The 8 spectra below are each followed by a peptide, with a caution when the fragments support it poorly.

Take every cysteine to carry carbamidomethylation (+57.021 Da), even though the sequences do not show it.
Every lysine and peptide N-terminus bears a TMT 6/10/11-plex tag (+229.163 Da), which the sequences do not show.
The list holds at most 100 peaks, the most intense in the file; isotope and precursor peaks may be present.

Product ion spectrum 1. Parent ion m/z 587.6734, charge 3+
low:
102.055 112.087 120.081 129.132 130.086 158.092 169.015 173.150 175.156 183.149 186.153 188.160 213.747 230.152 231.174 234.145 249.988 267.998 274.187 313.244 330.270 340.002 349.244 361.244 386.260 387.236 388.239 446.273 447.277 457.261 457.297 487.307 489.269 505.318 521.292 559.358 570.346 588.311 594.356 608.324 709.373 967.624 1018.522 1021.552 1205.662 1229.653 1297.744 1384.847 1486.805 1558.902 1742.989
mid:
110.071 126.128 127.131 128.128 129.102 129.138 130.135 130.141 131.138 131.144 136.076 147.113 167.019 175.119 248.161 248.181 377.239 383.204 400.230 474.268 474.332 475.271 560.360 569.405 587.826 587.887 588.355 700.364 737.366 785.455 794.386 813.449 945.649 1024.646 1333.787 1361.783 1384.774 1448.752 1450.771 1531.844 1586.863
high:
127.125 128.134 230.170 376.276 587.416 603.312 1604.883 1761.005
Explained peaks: 175.12 y1 +R | 400.23 y4 +PGA | 967.62 y7 +PLK | 1024.65 y8 +G | 1297.74 y11 +GSE | 1384.77 y12 +S | 377.24 b1 +F | 521.29 b3 +SG | 608.32 b4 +S | 737.37 b5 +E | 794.39 b6 +G | 1361.78 b9 +PLK | 158.09 y1-17 | 383.20 y4-17 | 349.24 a1 | 709.37 a5 | 1333.79 a9 | 1761.01 p | 102.06 imm(E) | 112.09 imm(R-17) | 120.08 imm(F) | 230.17 whole tag | 126.13 tag reporter | 127.13 tag reporter | 127.13 tag reporter | 128.13 tag reporter | 128.13 tag reporter | 129.13 tag reporter | 129.14 tag reporter | 130.14 tag reporter | 130.14 tag reporter | 131.14 tag reporter | 131.14 tag reporter | 231.17 whole tag M+1
Assignment: FSGSEGPLKPGAR 0.99
Measured neutral mass: 1759.998 Da

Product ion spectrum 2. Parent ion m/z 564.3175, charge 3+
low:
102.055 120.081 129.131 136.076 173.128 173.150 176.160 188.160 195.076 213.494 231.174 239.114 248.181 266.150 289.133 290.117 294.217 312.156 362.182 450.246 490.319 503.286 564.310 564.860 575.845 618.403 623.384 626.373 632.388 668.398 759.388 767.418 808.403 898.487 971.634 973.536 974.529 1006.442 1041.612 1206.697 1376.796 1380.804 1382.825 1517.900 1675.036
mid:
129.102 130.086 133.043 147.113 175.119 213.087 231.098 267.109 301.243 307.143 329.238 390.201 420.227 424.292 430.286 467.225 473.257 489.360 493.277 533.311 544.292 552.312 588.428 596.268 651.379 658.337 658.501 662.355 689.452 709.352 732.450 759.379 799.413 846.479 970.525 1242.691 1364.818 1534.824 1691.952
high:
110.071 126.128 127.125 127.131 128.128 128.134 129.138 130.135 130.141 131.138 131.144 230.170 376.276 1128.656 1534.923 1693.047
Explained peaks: 376.28 y1 +K | 489.36 y2 +L | 588.43 y3 +V | 473.26 b2 +EN | 544.29 b3 +A | 658.34 b4 +N | 759.39 b5 +T | 102.06 imm(E) | 230.17 whole tag | 126.13 tag reporter | 127.13 tag reporter | 127.13 tag reporter | 128.13 tag reporter | 128.13 tag reporter | 129.13 tag reporter | 129.14 tag reporter | 130.14 tag reporter | 130.14 tag reporter | 131.14 tag reporter | 131.14 tag reporter | 231.17 whole tag M+1
Assignment: ENANTNTEVLK 0.90
Measured neutral mass: 1689.931 Da

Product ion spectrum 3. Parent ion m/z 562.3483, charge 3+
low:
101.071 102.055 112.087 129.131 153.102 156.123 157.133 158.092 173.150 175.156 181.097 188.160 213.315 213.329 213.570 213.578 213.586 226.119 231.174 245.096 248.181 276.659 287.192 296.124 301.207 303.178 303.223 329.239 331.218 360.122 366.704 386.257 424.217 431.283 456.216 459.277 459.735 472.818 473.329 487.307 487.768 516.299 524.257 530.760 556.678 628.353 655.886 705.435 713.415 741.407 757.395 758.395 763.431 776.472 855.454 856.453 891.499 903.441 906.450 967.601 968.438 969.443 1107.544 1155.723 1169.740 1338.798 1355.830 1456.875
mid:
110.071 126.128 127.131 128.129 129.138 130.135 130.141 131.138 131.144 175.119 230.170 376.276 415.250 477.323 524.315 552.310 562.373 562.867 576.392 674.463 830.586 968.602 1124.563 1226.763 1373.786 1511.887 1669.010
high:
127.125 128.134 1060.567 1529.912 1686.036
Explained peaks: 376.28 y1 +K | 830.59 y3 +PK | 472.82 y4^2+ +N | 1169.74 y6 +PQ | 1226.76 y7 +G | 331.22 b1 +T | 459.28 b2 +Q | 516.30 b3 +G | 741.41 b5 +PQ | 855.45 b6 +N | 303.22 a1 | 431.28 a2 | 713.42 a5 | 556.68 p-17^3+ | 101.07 imm(Q) | 230.17 whole tag | 126.13 tag reporter | 127.13 tag reporter | 127.13 tag reporter | 128.13 tag reporter | 128.13 tag reporter | 129.13 tag reporter | 129.14 tag reporter | 130.14 tag reporter | 130.14 tag reporter | 131.14 tag reporter | 131.14 tag reporter | 231.17 whole tag M+1
Assignment: TQGPQNPKK 0.70; none of these 0.30
Measured neutral mass: 1684.023 Da

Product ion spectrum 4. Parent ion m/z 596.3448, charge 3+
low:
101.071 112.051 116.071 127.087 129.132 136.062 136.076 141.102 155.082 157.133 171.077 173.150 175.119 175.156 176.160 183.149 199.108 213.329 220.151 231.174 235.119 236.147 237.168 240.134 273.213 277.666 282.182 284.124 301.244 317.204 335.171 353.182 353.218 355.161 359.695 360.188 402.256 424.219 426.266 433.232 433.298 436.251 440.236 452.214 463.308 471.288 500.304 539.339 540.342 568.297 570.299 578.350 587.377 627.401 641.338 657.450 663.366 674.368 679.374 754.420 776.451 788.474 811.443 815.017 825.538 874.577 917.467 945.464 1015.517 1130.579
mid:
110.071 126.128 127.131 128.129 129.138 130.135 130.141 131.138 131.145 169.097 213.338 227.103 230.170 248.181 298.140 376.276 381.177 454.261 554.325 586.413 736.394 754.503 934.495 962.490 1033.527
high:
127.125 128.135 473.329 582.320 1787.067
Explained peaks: 376.28 y1 +K | 473.33 y2 +P | 237.17 y2^2+ | 586.41 y3 +L | 657.45 y4 +A | 754.50 y5 +P | 825.54 y6 +A | 317.20 b1 +S | 454.26 b2 +H | 582.32 b3 +Q | 679.37 b4 +P | 736.39 b5 +G | 962.49 b7 +PE | 1033.53 b8 +A | 1130.58 b9 +P | 436.25 b2-18 | 359.70 b5-18^2+ | 360.19 b5-17^2+ | 945.46 b7-17 | 1015.52 b8-18 | 426.27 a2 | 554.33 a3 | 934.50 a7 | 127.09 int PG-28 | 141.10 int AP-28 | 155.08 int PG | 169.10 int AP | 199.11 int PE-28 | 227.10 int PE | 240.13 int APA | 282.18 int PAL | 284.12 int GPE | 298.14 int PEA | 353.22 int APAL | 355.16 int GPEA | 381.18 int PGPE | 452.21 int PGPEA | 101.07 imm(Q) | 110.07 imm(H) | 230.17 whole tag | 126.13 tag reporter | 127.13 tag reporter | 127.13 tag reporter | 128.13 tag reporter | 128.14 tag reporter | 129.13 tag reporter | 129.14 tag reporter | 130.14 tag reporter | 130.14 tag reporter | 131.14 tag reporter | 131.15 tag reporter | 231.17 whole tag M+1
Assignment: SHQPGPEAPALPK 0.99
Measured neutral mass: 1786.013 Da

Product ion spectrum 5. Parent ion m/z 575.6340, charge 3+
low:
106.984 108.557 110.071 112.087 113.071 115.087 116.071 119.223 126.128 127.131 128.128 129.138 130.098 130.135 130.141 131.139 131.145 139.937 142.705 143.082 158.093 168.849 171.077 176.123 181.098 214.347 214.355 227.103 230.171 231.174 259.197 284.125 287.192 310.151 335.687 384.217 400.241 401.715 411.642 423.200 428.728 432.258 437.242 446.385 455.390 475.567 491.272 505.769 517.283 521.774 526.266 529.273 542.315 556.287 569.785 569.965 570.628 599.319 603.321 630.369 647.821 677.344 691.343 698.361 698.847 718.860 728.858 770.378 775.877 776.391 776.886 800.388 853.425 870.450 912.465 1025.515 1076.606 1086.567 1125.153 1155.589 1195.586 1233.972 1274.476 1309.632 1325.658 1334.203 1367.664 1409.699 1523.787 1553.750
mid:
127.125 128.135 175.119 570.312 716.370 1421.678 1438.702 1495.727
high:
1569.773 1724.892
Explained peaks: 175.12 y1 +R | 432.26 y4 +SGI | 603.32 y6 +GN | 716.37 y7 +P(+15.99) | 521.77 y10^2+ +P(+15.99)GR | 1155.59 y11 +P(+15.99) | 1325.66 y13 +P(+15.99)G | 1438.70 y14 +P(+15.99) | 287.19 b1 +G | 400.24 b2 +P(+15.99) | 570.31 b4 +P(+15.99)G | 853.43 b7 +P(+15.99)P(+15.99)G | 158.09 y1-17 | 529.27 y5-17 | 698.36 y7-18 | 912.47 y9-17 | 1025.52 y10-17 | 569.79 y11-17^2+ | 1195.59 y12-17 | 1421.68 y14-17 | 259.20 a1 | 542.32 a4 | 569.97 p-17^3+ | 1724.89 p | 284.13 int P(+15.99)P(+15.99)G | 112.09 imm(R-17) | 230.17 whole tag | 126.13 tag reporter | 127.13 tag reporter | 127.13 tag reporter | 128.13 tag reporter | 128.14 tag reporter | 129.14 tag reporter | 130.14 tag reporter | 130.14 tag reporter | 131.14 tag reporter | 131.15 tag reporter | 176.12 y1 M+1 | 231.17 whole tag M+1
Assignment: GP(+15.99)P(+15.99)GP(+15.99)P(+15.99)GRP(+15.99)GNSGIR 0.40; none of these 0.60
Measured neutral mass: 1723.880 Da

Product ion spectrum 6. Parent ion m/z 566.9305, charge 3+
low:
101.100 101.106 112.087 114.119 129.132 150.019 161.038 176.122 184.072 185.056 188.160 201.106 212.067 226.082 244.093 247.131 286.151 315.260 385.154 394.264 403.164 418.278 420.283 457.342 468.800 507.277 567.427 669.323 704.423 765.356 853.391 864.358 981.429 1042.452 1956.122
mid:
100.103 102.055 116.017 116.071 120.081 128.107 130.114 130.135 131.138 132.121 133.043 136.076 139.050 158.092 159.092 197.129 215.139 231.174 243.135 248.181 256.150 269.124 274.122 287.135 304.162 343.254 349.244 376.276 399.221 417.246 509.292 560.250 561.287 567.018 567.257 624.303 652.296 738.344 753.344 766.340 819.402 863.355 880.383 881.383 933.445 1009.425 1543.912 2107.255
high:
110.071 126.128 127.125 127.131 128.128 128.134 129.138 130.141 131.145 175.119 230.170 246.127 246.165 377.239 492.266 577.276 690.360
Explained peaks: 175.12 y1 +R | 304.16 y2 +E | 417.25 y3 +I | 577.28 y4 +C | 690.36 y5 +I | 819.40 y6 +E | 933.45 y7 +N | 377.24 b1 +F | 492.27 b2 +D | 652.30 b3 +C | 766.34 b4 +N | 880.38 b5 +N | 1009.43 b6 +E | 158.09 y1-17 | 286.15 y2-18 | 287.14 y2-17 | 560.25 y4-17 | 863.36 b5-17 | 349.24 a1 | 624.30 a3 | 738.34 a4 | 981.43 a6 | 215.14 int EI-28 | 226.08 int NE-18 | 243.14 int EI | 244.09 int NE | 246.13 int IC-28 | 274.12 int IC | 385.15 int EIC-18 | 403.16 int EIC | 102.06 imm(E) | 112.09 imm(R-17) | 120.08 imm(F) | 133.04 imm(C(cam)) | 230.17 whole tag | 126.13 tag reporter | 127.13 tag reporter | 127.13 tag reporter | 128.13 tag reporter | 128.13 tag reporter | 129.13 tag reporter | 129.14 tag reporter | 130.14 tag reporter | 130.14 tag reporter | 131.14 tag reporter | 131.15 tag reporter | 176.12 y1 M+1 | 231.17 whole tag M+1 | 247.13 int IC-28 M+1 | 864.36 b5-17 M+1 | 881.38 b5 M+1
Assignment: FDCNNEICIER 0.99
Measured neutral mass: 1697.770 Da

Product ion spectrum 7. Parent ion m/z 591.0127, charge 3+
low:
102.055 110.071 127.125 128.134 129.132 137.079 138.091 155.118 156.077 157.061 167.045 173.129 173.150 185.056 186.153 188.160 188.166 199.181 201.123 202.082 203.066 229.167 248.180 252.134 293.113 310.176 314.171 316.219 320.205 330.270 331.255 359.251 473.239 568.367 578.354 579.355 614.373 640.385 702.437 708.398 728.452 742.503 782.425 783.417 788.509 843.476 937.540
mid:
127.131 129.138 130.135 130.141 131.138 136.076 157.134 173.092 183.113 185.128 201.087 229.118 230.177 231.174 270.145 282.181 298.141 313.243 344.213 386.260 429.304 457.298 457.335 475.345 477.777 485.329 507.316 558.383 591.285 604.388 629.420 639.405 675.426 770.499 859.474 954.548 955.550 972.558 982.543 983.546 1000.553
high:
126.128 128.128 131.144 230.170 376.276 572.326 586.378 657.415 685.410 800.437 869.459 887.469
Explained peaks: no ion series assigned
Assignment: unknown
Measured neutral mass: 1770.016 Da

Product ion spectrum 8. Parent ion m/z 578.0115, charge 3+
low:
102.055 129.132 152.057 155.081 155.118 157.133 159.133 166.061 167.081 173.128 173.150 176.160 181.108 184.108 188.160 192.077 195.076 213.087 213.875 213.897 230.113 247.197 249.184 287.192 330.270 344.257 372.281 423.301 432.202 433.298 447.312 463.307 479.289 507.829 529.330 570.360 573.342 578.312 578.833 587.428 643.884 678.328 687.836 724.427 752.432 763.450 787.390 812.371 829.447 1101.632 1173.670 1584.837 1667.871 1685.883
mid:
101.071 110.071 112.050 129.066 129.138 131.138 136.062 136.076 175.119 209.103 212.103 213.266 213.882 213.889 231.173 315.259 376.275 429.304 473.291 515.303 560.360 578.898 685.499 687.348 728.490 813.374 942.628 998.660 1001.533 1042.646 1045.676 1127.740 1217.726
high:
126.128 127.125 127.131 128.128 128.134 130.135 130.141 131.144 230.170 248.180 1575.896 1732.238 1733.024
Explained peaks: 376.28 y1 +K | 463.31 y2 +S | 560.36 y3 +P | 1045.68 y6 +GKA | 1217.73 y8 +GN(+0.98) | 287.19 b1 +G | 515.30 b3 +ID | 687.35 b5 +GN(+0.98) | 1101.63 b7 +GK | 372.28 a2 | 230.17 whole tag | 126.13 tag reporter | 127.13 tag reporter | 127.13 tag reporter | 128.13 tag reporter | 128.13 tag reporter | 129.13 tag reporter | 129.14 tag reporter | 130.14 tag reporter | 130.14 tag reporter | 131.14 tag reporter | 131.14 tag reporter | 231.17 whole tag M+1
Assignment: GIDGN(+0.98)GKAPSK 0.80; none of these 0.20
Measured neutral mass: 1731.013 Da

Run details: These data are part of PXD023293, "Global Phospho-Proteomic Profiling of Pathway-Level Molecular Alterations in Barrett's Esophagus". Origin (species): Homo sapiens. enzyme=trypsin. MS instrument: Q Exactive HF-X. Fragment m/z values are singly charged equivalents where a charge could be assigned, and as recorded otherwise.